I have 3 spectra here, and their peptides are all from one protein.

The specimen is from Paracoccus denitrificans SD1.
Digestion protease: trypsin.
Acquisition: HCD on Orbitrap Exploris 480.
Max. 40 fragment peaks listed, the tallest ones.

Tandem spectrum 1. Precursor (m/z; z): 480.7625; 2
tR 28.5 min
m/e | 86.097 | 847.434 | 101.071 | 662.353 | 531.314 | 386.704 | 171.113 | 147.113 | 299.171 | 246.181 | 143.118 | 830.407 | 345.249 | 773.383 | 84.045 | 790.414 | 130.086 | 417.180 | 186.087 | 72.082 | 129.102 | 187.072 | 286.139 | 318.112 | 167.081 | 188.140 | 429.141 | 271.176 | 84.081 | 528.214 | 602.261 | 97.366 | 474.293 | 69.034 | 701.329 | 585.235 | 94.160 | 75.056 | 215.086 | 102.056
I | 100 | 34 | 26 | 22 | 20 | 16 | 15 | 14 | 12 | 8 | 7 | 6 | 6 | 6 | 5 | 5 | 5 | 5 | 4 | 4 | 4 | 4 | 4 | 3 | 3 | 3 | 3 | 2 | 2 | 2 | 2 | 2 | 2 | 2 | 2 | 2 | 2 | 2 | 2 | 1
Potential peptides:
#1 LGQMGEVVK (prob. 0.99)
Marked peaks:
72.082 imm V
84.045 imm E-H2O
84.081 imm K-NH3
86.097 imm L/I
101.071 imm Q
102.056 imm E
129.102 y1-H2O
130.086 y1-NH3
143.118 a2
147.113 y1
171.113 b2
186.087 internal-GQ
187.072 internal-GE
246.181 y2
271.176 a3
286.139 internal-GEV
299.171 b3
318.112 internal-MGE
345.249 y3
386.704 y7-H2O++
417.180 internal-MGEV
474.293 y4
531.314 y5
662.353 y6
773.383 y7-NH3
790.414 y7
830.407 y8-NH3
847.434 y8

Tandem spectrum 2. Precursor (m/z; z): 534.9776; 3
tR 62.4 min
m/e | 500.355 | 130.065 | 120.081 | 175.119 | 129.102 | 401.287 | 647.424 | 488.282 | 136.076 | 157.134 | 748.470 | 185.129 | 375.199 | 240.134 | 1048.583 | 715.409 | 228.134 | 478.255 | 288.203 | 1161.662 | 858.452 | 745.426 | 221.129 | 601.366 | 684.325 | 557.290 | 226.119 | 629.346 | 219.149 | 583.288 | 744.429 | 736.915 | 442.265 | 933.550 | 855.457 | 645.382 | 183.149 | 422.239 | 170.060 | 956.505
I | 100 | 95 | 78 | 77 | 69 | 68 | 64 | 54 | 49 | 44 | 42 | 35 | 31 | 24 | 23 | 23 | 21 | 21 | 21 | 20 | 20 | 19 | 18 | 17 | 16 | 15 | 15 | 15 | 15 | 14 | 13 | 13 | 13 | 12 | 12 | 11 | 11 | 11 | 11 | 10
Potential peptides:
#1 IAEKLDGQTFVIIR (prob. 0.99)
Marked peaks:
120.081 imm F
157.134 a2
175.119 y1
185.129 b2
288.203 y2
401.287 y3
442.265 b4
500.355 y4
645.382 y11++
647.424 y5
736.915 y13-NH3++
745.426 y13++
748.470 y6
855.457 b8
933.550 y8
956.505 b9
1048.583 y9
1161.662 y10

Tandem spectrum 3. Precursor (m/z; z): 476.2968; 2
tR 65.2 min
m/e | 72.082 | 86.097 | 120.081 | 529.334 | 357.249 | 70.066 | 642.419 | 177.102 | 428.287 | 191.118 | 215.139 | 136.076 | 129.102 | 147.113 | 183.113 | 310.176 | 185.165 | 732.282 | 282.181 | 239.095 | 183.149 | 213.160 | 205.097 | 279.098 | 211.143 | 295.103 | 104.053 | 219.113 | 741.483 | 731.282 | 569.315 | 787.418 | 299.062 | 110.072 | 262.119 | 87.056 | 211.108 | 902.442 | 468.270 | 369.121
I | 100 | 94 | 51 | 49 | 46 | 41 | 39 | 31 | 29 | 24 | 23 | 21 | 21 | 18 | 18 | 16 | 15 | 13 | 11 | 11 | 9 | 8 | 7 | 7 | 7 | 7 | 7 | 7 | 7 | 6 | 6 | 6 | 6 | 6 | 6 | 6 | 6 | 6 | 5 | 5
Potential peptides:
#1 (pyro)-QVVLTAPIK (prob. 0.99)
Marked peaks:
70.066 imm P
72.082 imm V
86.097 imm L/I
129.102 y1-H2O
147.113 y1
183.113 a2
183.149 internal-PI-CO
185.165 internal-VL-CO
211.108 b2
211.143 internal-PI
213.160 internal-VL
215.139 internal-LT
282.181 a3
310.176 b3
357.249 y3
428.287 y4
529.334 y5
642.419 y6
741.483 y7
Probable co-eluting peptide: GFGVYDAFTHVGR, 3+, precursor 475.90. Ions: b2 205.097, b3 262.119, y4 468.270, y5 569.315, y7 787.418, y8 902.442

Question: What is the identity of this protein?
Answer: Large ribosomal subunit protein bL9 (rplI, A1B0F6).

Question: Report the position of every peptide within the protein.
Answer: LGQMGEVVK (12-20), IAEKLDGQTFVIIR (68-81), QVVLTAPIK (113-121).

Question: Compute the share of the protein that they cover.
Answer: Coverage by residue: 32 of 194 (16%).